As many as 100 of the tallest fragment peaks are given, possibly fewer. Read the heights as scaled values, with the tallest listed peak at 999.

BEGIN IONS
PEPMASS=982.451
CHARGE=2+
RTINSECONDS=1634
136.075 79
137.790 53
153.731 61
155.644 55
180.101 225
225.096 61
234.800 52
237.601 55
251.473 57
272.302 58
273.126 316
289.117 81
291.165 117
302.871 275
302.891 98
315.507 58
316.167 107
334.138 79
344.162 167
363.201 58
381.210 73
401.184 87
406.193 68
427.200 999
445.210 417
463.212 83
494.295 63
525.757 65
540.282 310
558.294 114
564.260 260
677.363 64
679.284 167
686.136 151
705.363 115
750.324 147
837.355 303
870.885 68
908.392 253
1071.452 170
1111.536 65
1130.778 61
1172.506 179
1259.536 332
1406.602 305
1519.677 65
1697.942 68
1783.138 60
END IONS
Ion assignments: 427.200 -> b4-H2O; 445.210 -> b4; 1259.536 -> y13; 273.126 -> b2; 540.282 -> b5-H2O; 1406.602 -> y14; 837.355 -> y9; 564.260 -> y6; 908.392 -> y10; 1172.506 -> y12; 1071.452 -> y11; 344.162 -> b3; 679.284 -> y7; 750.324 -> y8; 291.165 -> y3; 705.363 -> b6; 558.294 -> b5; 316.167 -> a3; 463.212 -> y5; 136.075 -> Imm-Y; 406.193 -> y4; 1519.677 -> y15; 677.363 -> a6
Peptide call: [Formyl]-LMATLFSTYASADTGDSGK
Estimated confidence: 0.90
Modified residues: formylation on the N-terminus
Elemental formula: C84H130N20O32S
Calculated monoisotopic mass: 1962.8881 Da
Backbone bonds with an ion: 15 of 18
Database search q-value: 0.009
Source protein: Myosin-6 (Myh6, Q02566)
Protein positions: 617-635
Measured neutral mass: 1962.887 Da
Residues whose order the peaks leave open: L1-M2, S17-K19

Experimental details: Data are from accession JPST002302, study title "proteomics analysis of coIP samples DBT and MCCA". The sample originates from Mus musculus. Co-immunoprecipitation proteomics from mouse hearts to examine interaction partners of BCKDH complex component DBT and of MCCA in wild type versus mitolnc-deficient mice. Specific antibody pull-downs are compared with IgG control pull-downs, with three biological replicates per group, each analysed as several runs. The sample: treatment: anti-DBT antibody pull-down. Protease: trypsin. For these measurements the instrument was Q Exactive and fragmentation was done by HCD.